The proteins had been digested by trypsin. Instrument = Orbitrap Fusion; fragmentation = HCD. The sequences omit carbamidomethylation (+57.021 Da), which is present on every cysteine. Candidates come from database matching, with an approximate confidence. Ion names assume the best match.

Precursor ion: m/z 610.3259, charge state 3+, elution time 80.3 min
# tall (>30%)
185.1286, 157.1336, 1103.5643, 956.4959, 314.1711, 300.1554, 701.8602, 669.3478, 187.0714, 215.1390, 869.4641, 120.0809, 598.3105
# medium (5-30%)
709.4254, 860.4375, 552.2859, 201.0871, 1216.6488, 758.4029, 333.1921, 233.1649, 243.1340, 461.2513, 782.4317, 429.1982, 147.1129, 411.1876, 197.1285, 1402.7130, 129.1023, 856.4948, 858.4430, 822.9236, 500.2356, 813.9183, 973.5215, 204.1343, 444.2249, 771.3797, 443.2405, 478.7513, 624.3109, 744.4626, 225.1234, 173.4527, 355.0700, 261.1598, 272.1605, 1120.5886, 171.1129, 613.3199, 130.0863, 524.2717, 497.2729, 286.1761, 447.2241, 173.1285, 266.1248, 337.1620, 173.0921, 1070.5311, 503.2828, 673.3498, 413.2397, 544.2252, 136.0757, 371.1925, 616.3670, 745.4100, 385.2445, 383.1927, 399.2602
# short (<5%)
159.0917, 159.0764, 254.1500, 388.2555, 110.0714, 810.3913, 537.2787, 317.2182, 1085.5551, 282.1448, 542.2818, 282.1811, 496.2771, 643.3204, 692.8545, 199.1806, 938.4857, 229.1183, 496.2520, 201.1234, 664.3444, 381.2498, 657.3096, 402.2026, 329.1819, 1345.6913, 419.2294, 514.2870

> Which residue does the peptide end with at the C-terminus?
Residue: lysine (K).

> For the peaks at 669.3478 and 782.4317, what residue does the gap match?
The residue matching the gap of 113.0839 is leucine or isoleucine (L/I), residue mass 113.0841.

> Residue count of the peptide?
It contains 16 residues.

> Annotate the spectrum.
{"110.0714": "immonium H", "120.0809": "immonium F", "129.1023": "y1-18", "130.0863": "y1-17", "147.1129": "y1", "157.1336": "a2", "159.0764": "internal-GE-28", "159.0917": "immonium W", "171.1129": "internal-IG", "173.0921": "internal-AE-28", "173.1285": "internal-SI-28", "185.1286": "b2", "187.0714": "internal-GE", "201.0871": "internal-AE", "201.1234": "internal-SI", "215.1390": "internal-EI-28", "225.1234": "internal-EI-18", "233.1649": "internal-IF-28", "243.1340": "internal-EI", "254.1500": "internal-SIA-18", "261.1598": "internal-IF", "266.1248": "internal-HQ", "272.1605": "internal-SIA", "282.1448": "internal-EIG-18", "286.1761": "a3", "300.1554": "internal-EIG", "314.1711": "b3", "333.1921": "y2", "337.1620": "internal-AHQ", "371.1925": "internal-AEIG", "413.2397": "internal-IGEI", "429.1982": "internal-EIGE", "443.2405": "y3-18", "444.2249": "y3-17", "447.2241": "internal-GEIF", "461.2513": "y3", "478.7513": "y8^2+", "552.2859": "y9^2+", "598.3105": "y4", "613.3199": "b6", "664.3444": "y11-18^2+", "669.3478": "y5", "673.3498": "y11^2+", "692.8545": "y12-18^2+", "701.8602": "y12^2+", "758.4029": "y13^2+", "782.4317": "y6", "813.9183": "y14-18^2+", "822.9236": "y14^2+", "858.4430": "y15^2+", "869.4641": "y7", "938.4857": "y8-18", "956.4959": "y8", "1085.5551": "y9-18", "1103.5643": "y9", "1216.6488": "y10", "1345.6913": "y11", "1402.7130": "y12"}

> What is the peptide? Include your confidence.
- LAEIGEIFSSIAHQWK [confident, 99%]